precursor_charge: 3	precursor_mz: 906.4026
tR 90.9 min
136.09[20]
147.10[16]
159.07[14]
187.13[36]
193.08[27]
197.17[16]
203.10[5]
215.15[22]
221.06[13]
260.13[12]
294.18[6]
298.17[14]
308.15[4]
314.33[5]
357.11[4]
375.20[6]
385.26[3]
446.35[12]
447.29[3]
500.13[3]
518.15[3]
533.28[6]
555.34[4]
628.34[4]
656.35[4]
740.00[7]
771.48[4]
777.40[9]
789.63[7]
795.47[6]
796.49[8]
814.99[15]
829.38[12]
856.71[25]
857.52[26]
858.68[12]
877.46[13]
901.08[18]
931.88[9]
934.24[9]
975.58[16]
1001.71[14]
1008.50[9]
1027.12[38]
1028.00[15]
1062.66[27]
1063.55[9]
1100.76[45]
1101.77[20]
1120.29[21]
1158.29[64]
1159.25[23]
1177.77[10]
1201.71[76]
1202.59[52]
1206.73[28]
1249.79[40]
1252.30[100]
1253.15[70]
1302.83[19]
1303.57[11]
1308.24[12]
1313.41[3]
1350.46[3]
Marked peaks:
147.10 → y1 +K
260.13 → y2 +I
446.35 → y3 +W
533.28 → y4 +S
1100.76 → y18^2
1158.29 → y19^2 +D
1201.71 → y20^2 +S
1252.30 → y21^2 +T
1302.83 → y22^2 +T
215.15 → b2 +LT
518.15 → b5 +TSD
856.71 → b15^2
628.34 → y5-H2O
975.58 → y16-H2O^2
197.17 → b2-H2O
298.17 → b3-H2O
385.26 → b4-H2O
500.13 → b5-H2O
187.13 → a2
375.20 → a4
159.07 → immonium W
447.29 → y3 isotope
Best match: LTTSDCECLFQAEDRD(-h2o)DM(ox)LSWIK, probability 20% or LTTSDCECLFQAEDRDD(-h2o)M(ox)LSWIK, probability 20% or LTTSDCECLFQAED(-h2o)RDDM(ox)LSWIK, probability 15% or LTTSDCECLFQAE(-h2o)DRDDM(ox)LSWIK, probability 15%
These differ only in where the modification sits.
Neutral mass: 2716.186 Da

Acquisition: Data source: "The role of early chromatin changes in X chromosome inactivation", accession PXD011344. Taxonomy: Mus musculus. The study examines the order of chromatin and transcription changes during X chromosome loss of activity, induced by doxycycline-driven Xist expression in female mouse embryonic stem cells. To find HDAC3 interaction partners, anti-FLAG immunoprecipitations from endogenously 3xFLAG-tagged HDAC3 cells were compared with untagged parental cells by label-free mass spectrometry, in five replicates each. Sample details: strain: TX1072 female embryonic stem cell line or derived clone; material: embryonic stem cell nuclear extract; extract: anti-FLAG immunoprecipitation, on-bead digest. enzyme=trypsin. Instrument used: Orbitrap Fusion. Fragmentation used: HCD. Expect fragment mass errors of up to 0.5 m/z.